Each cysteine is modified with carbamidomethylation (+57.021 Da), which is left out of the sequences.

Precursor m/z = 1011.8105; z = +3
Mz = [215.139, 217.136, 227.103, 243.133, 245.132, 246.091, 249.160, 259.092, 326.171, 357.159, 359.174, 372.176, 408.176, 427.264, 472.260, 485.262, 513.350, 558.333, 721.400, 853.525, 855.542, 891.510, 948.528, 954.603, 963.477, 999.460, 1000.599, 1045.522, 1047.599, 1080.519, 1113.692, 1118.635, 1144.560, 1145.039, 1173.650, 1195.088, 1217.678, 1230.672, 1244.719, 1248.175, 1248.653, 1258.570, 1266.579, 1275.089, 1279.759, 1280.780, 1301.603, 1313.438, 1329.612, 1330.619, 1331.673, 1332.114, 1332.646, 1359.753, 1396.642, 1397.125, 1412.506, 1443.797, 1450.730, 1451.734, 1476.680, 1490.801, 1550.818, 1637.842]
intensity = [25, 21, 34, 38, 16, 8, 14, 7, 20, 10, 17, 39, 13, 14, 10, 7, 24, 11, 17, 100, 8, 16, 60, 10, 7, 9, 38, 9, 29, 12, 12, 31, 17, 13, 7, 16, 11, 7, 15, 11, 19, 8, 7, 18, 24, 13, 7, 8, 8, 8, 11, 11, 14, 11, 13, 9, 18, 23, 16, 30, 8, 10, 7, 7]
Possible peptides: {"IEELCTGAAYCQFMDMLFPGSVPLKR": 0.90}
Modifications: only the fixed ones
Theoretical neutral mass: 3032.4268 Da
Precursor mass error: -5.7 ppm
Backbone bonds with an ion: 15 of 25
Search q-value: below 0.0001
Source protein: Microtubule-associated protein RP/EB family member 1 (100116194, A0A7M7HB47)
Position in protein: 35-60
Protein's organism: Nasonia vitripennis
Order not fixed by the main ion series: I1-E2, G7-A8, A9-Y10, C11-Q12, P19-V22, P23-R26
Interpreted peaks:
| m/z | ion |
|---|---|
| 215.139 | a(2) |
| 243.133 | b(2) |
| 372.176 | b(3) |
| 427.264 | y(8)(2+) |
| 485.262 | b(4) |
| 513.350 | y(4) |
| 853.525 | y(8) |
| 963.477 | y(16)(2+) |
| 1000.599 | y(9) |
| 1080.519 | y(18)(2+) |
| 1113.692 | y(10) |
| 1144.560 | y(20)(2+) |
| 1195.088 | y(21)(2+) |
| 1244.719 | y(11) |
| 1266.579 | y(22)-NH3(2+) |
| 1275.089 | y(22)(2+) |
| 1359.753 | y(12) |
| 1490.801 | y(13) |
| 1637.842 | y(14) |

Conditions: This one is from Nasonia vitripennis. The enzyme used for digestion was trypsin. The spectra were recorded on Q Exactive HF.